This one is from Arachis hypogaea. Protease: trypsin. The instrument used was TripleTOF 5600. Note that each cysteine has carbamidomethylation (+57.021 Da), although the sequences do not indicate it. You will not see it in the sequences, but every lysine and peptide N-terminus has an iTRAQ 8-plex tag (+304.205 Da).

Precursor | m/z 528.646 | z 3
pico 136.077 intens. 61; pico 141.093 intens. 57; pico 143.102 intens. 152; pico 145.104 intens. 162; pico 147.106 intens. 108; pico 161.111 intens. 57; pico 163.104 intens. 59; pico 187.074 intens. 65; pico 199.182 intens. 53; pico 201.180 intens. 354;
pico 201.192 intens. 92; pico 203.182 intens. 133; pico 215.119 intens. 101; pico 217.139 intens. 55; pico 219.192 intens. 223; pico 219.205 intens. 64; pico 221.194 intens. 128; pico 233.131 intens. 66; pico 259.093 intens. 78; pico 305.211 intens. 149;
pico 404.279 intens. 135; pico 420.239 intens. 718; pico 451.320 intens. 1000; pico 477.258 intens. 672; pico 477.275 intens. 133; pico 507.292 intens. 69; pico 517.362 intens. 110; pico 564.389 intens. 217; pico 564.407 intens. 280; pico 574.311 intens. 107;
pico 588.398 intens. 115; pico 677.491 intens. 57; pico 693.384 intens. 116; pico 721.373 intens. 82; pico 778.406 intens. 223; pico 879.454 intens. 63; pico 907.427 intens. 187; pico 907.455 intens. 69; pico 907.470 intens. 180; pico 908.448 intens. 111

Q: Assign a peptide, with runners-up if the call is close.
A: {"N(+0.98)GPFGEIIK": "99%"}

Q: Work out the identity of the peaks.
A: 187.07 is internal-GE, 305.21 is intact tag, 420.24 is b1, 451.32 is y1, 477.26 is b2, 564.41 is y2, 574.31 is b3, 677.49 is y3, 721.37 is b4, 778.41 is b5, 879.45 is a6, 907.46 is b6

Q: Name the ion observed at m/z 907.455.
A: Peak m/z 907.455 -> b6: the first 6 residues (NGPFGE), charge 1+.

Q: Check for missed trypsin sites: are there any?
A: There are none.